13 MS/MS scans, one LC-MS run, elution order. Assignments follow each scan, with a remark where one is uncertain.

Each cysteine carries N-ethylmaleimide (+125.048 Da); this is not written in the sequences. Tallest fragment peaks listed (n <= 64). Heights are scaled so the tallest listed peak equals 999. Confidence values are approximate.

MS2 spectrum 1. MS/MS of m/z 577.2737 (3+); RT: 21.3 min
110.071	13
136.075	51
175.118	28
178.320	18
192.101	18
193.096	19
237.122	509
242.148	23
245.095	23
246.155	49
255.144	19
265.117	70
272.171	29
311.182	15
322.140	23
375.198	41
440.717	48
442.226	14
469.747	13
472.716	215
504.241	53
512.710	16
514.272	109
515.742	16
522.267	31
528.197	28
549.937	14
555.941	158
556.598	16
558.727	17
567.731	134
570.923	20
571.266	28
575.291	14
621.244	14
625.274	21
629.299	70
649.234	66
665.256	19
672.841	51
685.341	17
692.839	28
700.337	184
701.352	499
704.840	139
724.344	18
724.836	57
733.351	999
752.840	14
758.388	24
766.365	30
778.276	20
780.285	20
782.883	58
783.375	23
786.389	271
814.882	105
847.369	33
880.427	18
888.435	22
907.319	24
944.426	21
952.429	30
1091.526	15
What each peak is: 175.118 -> y1 +R; 272.171 -> y2 +P; 514.272 -> y4 +NQ; 629.299 -> y5 +D; 700.337 -> y6 +A; 847.369 -> y7 +M[Oxidation]; 944.426 -> y8 +P; 472.716 -> y8++; 704.840 -> y12++; 733.351 -> y13++ +G; 814.882 -> y14++ +Y; 265.117 -> b2 +TY; 322.140 -> b3 +G; 575.291 -> b5 +PR; 786.389 -> b7 +PN; 442.226 -> b8++ +P; 515.742 -> b9++ +M[Oxidation]; 255.144 -> y2-NH3; 783.375 -> y7-CH4SO; 880.427 -> y8-CH4SO; 440.717 -> y8-CH4SO++; 1091.526 -> y10-CH4SO; 672.841 -> y12-CH4SO++; 701.352 -> y13-CH4SO++; 724.344 -> y13-H2O++; 724.836 -> y13-NH3++; 782.883 -> y14-CH4SO++; 237.122 -> a2; 758.388 -> a7; 555.941 -> precursor-CH4SO+++; 571.266 -> precursor-H2O+++; 245.095 -> PM[Oxidation] internal; 311.182 -> GPR internal; 136.075 -> immonium Y
Proposed peptide: TYGPRPNPM[Oxidation]ADNQPR
Confidence in the match: confident, 99%
Elemental formula: C72H112N24O24S
Matched intensity: 82%
Cleavages seen: 11 of 14
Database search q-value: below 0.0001
Neutral mass: 1728.799 Da

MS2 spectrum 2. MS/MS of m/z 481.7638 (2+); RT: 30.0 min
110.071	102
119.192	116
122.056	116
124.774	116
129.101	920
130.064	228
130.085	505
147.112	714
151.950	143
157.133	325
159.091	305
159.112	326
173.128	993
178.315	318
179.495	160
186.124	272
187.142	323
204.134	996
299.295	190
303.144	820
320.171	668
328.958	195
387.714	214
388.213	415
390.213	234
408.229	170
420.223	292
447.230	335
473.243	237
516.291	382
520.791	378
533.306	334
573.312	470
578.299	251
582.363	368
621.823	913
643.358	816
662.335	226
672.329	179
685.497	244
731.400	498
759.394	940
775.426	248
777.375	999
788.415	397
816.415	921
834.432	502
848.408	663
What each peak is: 147.112 -> y1 +K; 204.134 -> y2 +G; 390.213 -> y3 +W; 447.230 -> y4 +G; 643.358 -> y6 +PV; 320.171 -> b2 +YR; 516.291 -> b4 +PV; 573.312 -> b5 +G; 759.394 -> b6 +W; 816.415 -> b7 +G; 129.101 -> y1-H2O; 130.085 -> y1-NH3; 186.124 -> y2-H2O; 303.144 -> b2-NH3; 731.400 -> a6; 788.415 -> a7; 473.243 -> precursor-NH3++; 159.091 -> immonium W
Proposed peptide: YRPVGWGK
Confidence in the match: confident, 99%
Elemental formula: C46H67N13O10
Matched intensity: 51%
Cleavages seen: 5 of 7
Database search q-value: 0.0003
Neutral mass: 961.513 Da

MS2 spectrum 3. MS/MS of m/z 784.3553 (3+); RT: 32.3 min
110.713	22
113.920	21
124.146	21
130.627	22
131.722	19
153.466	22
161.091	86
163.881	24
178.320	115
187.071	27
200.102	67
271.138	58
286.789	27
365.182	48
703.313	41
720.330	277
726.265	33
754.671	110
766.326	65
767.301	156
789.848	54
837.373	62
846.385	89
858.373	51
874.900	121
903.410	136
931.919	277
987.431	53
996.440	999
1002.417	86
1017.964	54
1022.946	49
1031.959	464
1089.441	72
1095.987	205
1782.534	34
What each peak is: 161.091 -> y2 +AA; 1002.417 -> b9; 1089.441 -> b10 +S; 789.848 -> b15++; 846.385 -> b16++ +I; 874.900 -> b17++ +G; 903.410 -> b18++ +G; 931.919 -> b19++ +G; 996.440 -> b20++ +E; 1031.959 -> b21++ +A; 1095.987 -> b22++ +Q; 271.138 -> y3-H2O; 837.373 -> b16-H2O++; 987.431 -> b20-H2O++; 1022.946 -> b21-H2O++; 187.071 -> GE internal; 200.102 -> AQ internal
Proposed peptide: YISHGAEEDSPPHGTIGGGEAQAA
Confidence in the match: probable, 90%
Elemental formula: C99H147N29O38
Matched intensity: 71%
Cleavages seen: 10 of 23
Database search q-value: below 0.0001
Neutral mass: 2350.044 Da

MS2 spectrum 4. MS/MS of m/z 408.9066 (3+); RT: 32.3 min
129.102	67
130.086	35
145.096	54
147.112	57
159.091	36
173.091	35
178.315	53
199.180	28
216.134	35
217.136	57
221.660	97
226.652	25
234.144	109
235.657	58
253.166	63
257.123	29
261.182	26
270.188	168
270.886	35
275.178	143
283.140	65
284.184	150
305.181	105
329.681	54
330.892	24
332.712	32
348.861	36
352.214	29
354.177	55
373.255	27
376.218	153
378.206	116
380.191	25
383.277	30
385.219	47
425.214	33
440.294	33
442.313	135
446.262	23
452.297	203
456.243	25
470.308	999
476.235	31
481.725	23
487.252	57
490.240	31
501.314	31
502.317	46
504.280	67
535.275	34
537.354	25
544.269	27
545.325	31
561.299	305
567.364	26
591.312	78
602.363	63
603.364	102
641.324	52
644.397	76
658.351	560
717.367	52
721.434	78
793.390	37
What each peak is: 147.112 -> y1 +K; 234.144 -> y2 +S; 305.181 -> y3 +A; 376.218 -> y4 +A; 504.280 -> y5 +Q; 561.299 -> y6 +G; 658.351 -> y7 +P; 329.681 -> y7++; 378.206 -> y8++ +P; 383.277 -> b3 +LRL; 470.308 -> b4 +S; 235.657 -> b4++; 567.364 -> b5 +P; 284.184 -> b5++; 332.712 -> b6++ +P; 721.434 -> b7 +G; 129.102 -> y1-H2O; 130.086 -> y1-NH3; 216.134 -> y2-H2O; 487.252 -> y5-NH3; 544.269 -> y6-NH3; 641.324 -> y7-NH3; 253.166 -> b2-NH3; 452.297 -> b4-H2O; 226.652 -> b4-H2O++; 275.178 -> b5-H2O++; 352.214 -> b7-H2O++; 442.313 -> a4; 257.123 -> GQA internal; 283.140 -> PGQ internal; 354.177 -> PGQA internal; 380.191 -> PPGQ internal; 425.214 -> PGQAA internal
Proposed peptide: LRLSPPGQAASK
Confidence in the match: confident, 99%
Elemental formula: C53H93N17O16
Matched intensity: 73%
Cleavages seen: 9 of 11
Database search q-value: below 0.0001
Neutral mass: 1223.698 Da

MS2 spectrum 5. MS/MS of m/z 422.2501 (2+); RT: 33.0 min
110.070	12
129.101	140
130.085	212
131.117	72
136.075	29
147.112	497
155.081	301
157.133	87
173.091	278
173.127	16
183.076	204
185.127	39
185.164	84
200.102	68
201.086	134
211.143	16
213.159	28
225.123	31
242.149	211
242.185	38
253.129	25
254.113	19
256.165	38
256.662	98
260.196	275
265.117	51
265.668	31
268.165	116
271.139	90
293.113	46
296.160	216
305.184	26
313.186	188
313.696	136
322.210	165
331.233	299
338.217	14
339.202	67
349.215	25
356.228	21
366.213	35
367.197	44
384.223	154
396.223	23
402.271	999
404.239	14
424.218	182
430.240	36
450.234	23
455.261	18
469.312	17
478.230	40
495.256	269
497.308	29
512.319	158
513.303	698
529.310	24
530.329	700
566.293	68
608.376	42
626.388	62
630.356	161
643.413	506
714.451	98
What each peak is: 147.112 -> y1 +K; 260.196 -> y2 +I; 331.233 -> y3 +A; 402.271 -> y4 +A; 530.329 -> y5 +Q; 265.668 -> y5++; 643.413 -> y6 +L; 322.210 -> y6++; 714.451 -> y7 +A; 201.086 -> b2 +EA; 129.101 -> y1-H2O; 130.085 -> y1-NH3; 242.185 -> y2-H2O; 513.303 -> y5-NH3; 626.388 -> y6-NH3; 313.696 -> y6-NH3++; 349.215 -> y7-NH3++; 183.076 -> b2-H2O; 296.160 -> b3-H2O; 424.218 -> b4-H2O; 495.256 -> b5-H2O; 566.293 -> b6-H2O; 173.091 -> a2; 157.133 -> AL-CO internal; 185.127 -> AL internal; 200.102 -> QA internal; 242.149 -> LQ internal; 256.165 -> AAI internal; 271.139 -> QAA internal; 313.186 -> ALQ internal; 384.223 -> ALQA internal
Proposed peptide: EALQAAIK
Confidence in the match: possible, 50%
Other candidates: EAIQAALK (possible, 50%)
Neutral mass: 842.486 Da

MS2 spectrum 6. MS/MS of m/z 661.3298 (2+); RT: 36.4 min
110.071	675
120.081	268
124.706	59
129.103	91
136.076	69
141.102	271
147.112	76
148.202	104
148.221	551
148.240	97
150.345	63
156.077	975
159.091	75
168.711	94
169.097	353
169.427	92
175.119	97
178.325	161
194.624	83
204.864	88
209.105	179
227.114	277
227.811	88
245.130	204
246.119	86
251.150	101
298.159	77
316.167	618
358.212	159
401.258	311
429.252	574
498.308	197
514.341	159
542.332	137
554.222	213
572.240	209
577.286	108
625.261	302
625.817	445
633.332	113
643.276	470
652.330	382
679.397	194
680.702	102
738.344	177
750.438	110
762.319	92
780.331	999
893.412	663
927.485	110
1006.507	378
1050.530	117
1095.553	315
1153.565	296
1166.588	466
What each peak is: 156.077 -> y1 +H; 227.114 -> y2 +A; 572.240 -> y5 +TDE; 643.276 -> y6 +A; 780.331 -> y7 +H; 893.412 -> y8 +I; 1006.507 -> y9 +I; 1153.565 -> y10 +F; 577.286 -> y10++; 625.817 -> y11++ +P; 169.097 -> b2 +AP; 316.167 -> b3 +F; 429.252 -> b4 +I; 542.332 -> b5 +I; 679.397 -> b6 +H; 750.438 -> b7 +A; 1095.553 -> b10 +TDE; 1166.588 -> b11 +A; 209.105 -> y2-H2O; 554.222 -> y5-H2O; 625.261 -> y6-H2O; 762.319 -> y7-H2O; 298.159 -> b3-H2O; 141.102 -> a2; 401.258 -> a4; 514.341 -> a5; 652.330 -> precursor-H2O++; 245.130 -> PF internal; 251.150 -> IH internal; 358.212 -> PFI internal; 110.071 -> immonium H; 120.081 -> immonium F
Proposed peptide: APFIIHATDEAH
Confidence in the match: confident, 99%
Elemental formula: C60H88N16O18
Matched intensity: 80%
Cleavages seen: 9 of 11
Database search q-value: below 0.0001
Neutral mass: 1320.645 Da

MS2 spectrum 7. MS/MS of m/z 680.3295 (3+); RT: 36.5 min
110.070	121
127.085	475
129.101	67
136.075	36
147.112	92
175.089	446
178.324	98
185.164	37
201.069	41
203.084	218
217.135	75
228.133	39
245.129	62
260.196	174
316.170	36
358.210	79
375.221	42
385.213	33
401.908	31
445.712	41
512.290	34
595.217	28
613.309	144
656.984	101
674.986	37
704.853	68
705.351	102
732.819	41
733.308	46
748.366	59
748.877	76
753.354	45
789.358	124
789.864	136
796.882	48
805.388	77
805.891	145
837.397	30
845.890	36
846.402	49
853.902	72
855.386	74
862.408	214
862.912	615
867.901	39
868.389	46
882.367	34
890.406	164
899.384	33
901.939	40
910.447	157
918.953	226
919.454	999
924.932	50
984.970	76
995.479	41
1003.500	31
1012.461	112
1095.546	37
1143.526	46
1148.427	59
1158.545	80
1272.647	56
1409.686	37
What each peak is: 147.112 -> y1 +K; 260.196 -> y2 +L; 375.221 -> y3 +D; 512.290 -> y4 +H; 995.479 -> y8; 1158.545 -> y9 +Y; 704.853 -> y11++ +HI; 748.366 -> y12++ +S; 805.388 -> y13++ +N; 862.408 -> y14++ +N; 918.953 -> y15++ +L; 203.084 -> b2 +AM; 316.170 -> b3 +L; 890.406 -> b15++; 129.101 -> y1-H2O; 796.882 -> y13-NH3++; 853.902 -> y14-NH3++; 910.447 -> y15-NH3++; 175.089 -> a2; 110.070 -> immonium H; 136.075 -> immonium Y; 705.351 -> y11++ iso1; 805.891 -> y13++ iso1
Proposed peptide: AMLNNSHIYH[Oxidation]QTTHDLK
Confidence in the match: possible, 55%
Other candidates: AMLNNSHIYHQTTH[Oxidation]DLK (unlikely, 15%)
Neutral mass: 2037.967 Da

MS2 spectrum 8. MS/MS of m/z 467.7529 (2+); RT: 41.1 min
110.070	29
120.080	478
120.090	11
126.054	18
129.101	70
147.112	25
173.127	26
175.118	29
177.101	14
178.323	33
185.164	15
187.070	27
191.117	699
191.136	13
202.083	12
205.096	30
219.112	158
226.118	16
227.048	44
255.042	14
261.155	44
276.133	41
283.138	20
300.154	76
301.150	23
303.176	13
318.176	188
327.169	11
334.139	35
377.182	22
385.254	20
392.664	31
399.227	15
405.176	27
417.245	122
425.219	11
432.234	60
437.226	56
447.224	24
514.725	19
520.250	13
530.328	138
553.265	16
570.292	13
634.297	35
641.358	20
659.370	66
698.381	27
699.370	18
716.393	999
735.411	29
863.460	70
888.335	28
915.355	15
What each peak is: 147.112 -> y1 +K; 261.155 -> y2 +N; 318.176 -> y3 +G; 417.245 -> y4 +V; 530.328 -> y5 +L; 659.370 -> y6 +E; 716.393 -> y7 +G; 863.460 -> y8 +F; 432.234 -> y8++; 219.112 -> b2 +AF; 276.133 -> b3 +G; 405.176 -> b4 +E; 129.101 -> y1-H2O; 301.150 -> y3-NH3; 641.358 -> y6-H2O; 698.381 -> y7-H2O; 699.370 -> y7-NH3; 191.117 -> a2; 377.182 -> a4; 177.101 -> FG-CO internal; 187.070 -> GE internal; 205.096 -> FG internal; 300.154 -> GEL internal; 334.139 -> FGE internal; 447.224 -> FGEL internal; 120.080 -> immonium F
Proposed peptide: AFGELVGNK
Confidence in the match: confident, 99%
Elemental formula: C42H67N11O13
Matched intensity: 85%
Cleavages seen: 8 of 8
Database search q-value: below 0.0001
Neutral mass: 933.491 Da

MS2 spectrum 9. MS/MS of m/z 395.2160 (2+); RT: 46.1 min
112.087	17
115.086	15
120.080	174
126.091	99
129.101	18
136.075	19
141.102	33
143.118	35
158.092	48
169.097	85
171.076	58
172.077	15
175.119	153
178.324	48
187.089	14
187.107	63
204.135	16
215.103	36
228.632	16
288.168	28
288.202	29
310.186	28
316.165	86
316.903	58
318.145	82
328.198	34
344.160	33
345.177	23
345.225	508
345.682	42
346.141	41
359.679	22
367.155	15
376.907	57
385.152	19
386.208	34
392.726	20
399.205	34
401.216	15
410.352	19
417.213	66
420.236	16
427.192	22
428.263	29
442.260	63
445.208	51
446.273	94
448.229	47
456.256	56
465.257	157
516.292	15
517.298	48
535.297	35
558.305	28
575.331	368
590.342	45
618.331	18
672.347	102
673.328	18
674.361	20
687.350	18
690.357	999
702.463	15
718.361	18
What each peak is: 175.119 -> y1 +R; 288.202 -> y2 +L; 345.225 -> y3 +G; 428.263 -> y4 +T[Dehydrated]; 575.331 -> y5 +F; 288.168 -> y5++; 690.357 -> y6 +D; 345.682 -> y6++; 215.103 -> b2 +VD; 445.208 -> b4 +FT[Dehydrated]; 158.092 -> y1-NH3; 328.198 -> y3-NH3; 558.305 -> y5-NH3; 672.347 -> y6-H2O; 673.328 -> y6-NH3; 344.160 -> b3-H2O; 187.107 -> a2; 417.213 -> a4; 386.208 -> precursor-H2O++; 346.141 -> DFT[Dehydrated] internal; 401.216 -> FT[Dehydrated]GL internal; 112.087 -> immonium R-NH3; 120.080 -> immonium F
Proposed peptide: VDFT[Dehydrated]GLR
Confidence in the match: possible, 50%
Neutral mass: 788.417 Da

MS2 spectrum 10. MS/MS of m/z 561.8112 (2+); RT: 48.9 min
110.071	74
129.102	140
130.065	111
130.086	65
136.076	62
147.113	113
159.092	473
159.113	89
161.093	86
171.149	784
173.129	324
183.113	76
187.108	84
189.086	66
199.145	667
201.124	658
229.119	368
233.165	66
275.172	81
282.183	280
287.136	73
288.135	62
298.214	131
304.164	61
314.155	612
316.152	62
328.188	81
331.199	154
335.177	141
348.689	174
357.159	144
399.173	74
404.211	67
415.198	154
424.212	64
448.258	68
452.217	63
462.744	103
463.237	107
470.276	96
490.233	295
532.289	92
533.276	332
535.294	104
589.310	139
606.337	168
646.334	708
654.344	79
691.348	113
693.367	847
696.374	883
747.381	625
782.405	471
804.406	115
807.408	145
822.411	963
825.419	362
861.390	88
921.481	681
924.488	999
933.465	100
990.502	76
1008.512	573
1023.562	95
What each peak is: 147.113 -> y1 +K; 470.276 -> y4 +HVS; 696.374 -> y6 +PE; 348.689 -> y6++; 825.419 -> y7 +E; 924.488 -> y8 +V; 462.744 -> y8++; 1023.562 -> y9 +V; 199.145 -> b2 +VV; 298.214 -> b3 +V; 129.102 -> y1-H2O; 130.086 -> y1-NH3; 807.408 -> y7-H2O; 404.211 -> y7-H2O++; 171.149 -> a2; 328.188 -> VVE internal; 463.237 -> PEHV internal; 110.071 -> immonium H
Proposed peptide: VVVEPEHVSK
Confidence in the match: confident, 99%
Elemental formula: C50H83N13O16
Matched intensity: 31%
Cleavages seen: 6 of 9
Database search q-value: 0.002
Neutral mass: 1121.608 Da

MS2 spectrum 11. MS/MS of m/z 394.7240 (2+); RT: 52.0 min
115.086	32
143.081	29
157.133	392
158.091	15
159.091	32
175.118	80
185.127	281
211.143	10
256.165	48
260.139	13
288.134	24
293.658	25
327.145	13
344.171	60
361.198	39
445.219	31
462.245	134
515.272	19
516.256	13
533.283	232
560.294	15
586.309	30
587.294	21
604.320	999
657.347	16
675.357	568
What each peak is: 175.118 -> y1 +R; 361.198 -> y2 +W; 462.245 -> y3 +T; 533.283 -> y4 +A; 604.320 -> y5 +A; 675.357 -> y6 +A; 185.127 -> b2 +LA; 256.165 -> b3 +A; 158.091 -> y1-NH3; 344.171 -> y2-NH3; 445.219 -> y3-NH3; 515.272 -> y4-H2O; 516.256 -> y4-NH3; 586.309 -> y5-H2O; 587.294 -> y5-NH3; 293.658 -> y5-H2O++; 657.347 -> y6-H2O; 157.133 -> a2; 115.086 -> AA-CO internal; 143.081 -> AA internal; 260.139 -> TW-CO internal; 288.134 -> TW internal; 159.091 -> immonium W
Proposed peptide: LAAATWR
Confidence in the match: confident, 99%
Elemental formula: C36H57N11O9
Matched intensity: 99%
Cleavages seen: 6 of 6
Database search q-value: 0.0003
Neutral mass: 787.433 Da

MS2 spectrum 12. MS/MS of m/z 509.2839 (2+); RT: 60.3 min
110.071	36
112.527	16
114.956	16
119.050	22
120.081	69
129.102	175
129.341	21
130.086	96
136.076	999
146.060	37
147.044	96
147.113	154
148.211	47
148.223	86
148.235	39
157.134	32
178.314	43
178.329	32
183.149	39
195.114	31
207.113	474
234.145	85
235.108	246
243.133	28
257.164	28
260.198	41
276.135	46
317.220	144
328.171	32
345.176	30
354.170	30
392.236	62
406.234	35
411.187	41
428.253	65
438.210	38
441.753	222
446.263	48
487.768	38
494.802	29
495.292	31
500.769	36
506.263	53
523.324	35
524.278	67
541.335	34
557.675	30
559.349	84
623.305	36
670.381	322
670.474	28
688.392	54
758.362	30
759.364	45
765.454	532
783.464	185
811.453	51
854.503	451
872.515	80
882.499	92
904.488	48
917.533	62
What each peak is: 147.113 -> y1 +K; 260.198 -> y2 +L; 317.220 -> y3 +G; 446.263 -> y4 +E; 559.349 -> y5 +L; 670.381 -> y6 +E[Dehydrated]; 783.464 -> y7 +L; 392.236 -> y7++; 854.503 -> y8 +A; 235.108 -> b2 +YA; 129.102 -> y1-H2O; 130.086 -> y1-NH3; 428.253 -> y4-H2O; 541.335 -> y5-H2O; 765.454 -> y7-H2O; 207.113 -> a2; 500.769 -> precursor-NH3++; 243.133 -> LE internal; 354.170 -> E[Dehydrated]LE internal; 411.187 -> E[Dehydrated]LEG internal; 136.076 -> immonium Y
Proposed peptide: YALE[Dehydrated]LEGLK
Confidence in the match: likely, 80%
Neutral mass: 1016.553 Da

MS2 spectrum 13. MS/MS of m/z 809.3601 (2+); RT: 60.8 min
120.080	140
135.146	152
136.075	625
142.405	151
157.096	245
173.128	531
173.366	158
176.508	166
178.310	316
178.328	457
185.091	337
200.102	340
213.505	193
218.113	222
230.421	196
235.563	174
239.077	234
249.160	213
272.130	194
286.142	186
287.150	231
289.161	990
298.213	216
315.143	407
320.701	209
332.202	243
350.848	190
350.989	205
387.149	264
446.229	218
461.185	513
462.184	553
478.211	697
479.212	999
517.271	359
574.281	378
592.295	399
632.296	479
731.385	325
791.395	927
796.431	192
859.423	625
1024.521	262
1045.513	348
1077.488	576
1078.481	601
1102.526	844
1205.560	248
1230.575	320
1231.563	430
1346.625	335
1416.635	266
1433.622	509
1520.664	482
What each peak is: 289.161 -> y2 +NR; 517.271 -> y4 +ID; 632.296 -> y5 +D; 859.423 -> y7 +QV; 1045.513 -> y8 +W; 1102.526 -> y9 +G; 1231.563 -> y10 +E; 1433.622 -> y12 +SD; 1520.664 -> y13 +S; 185.091 -> b2 +PS; 387.149 -> b4 +SD; 157.096 -> a2
Proposed peptide: PSSDEGWQVDIDNR
Confidence in the match: confident, 99%
Elemental formula: C67H100N20O27
Matched intensity: 29%
Cleavages seen: 9 of 13
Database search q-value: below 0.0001
Neutral mass: 1616.706 Da

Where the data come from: Species listed for the study: Yarrowia lipolytica and Rhodotorula toruloides. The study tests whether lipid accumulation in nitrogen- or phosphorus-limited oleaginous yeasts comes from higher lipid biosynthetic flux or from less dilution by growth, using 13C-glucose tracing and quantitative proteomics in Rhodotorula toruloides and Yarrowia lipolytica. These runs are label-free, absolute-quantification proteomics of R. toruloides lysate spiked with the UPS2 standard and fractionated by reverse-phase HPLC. Sample conditions: strain: IFO0880; material: cells; method: label-free data-dependent acquisition, Orbitrap Fusion Lumos. The digesting enzyme was trypsin. Fragmentation technique: HCD.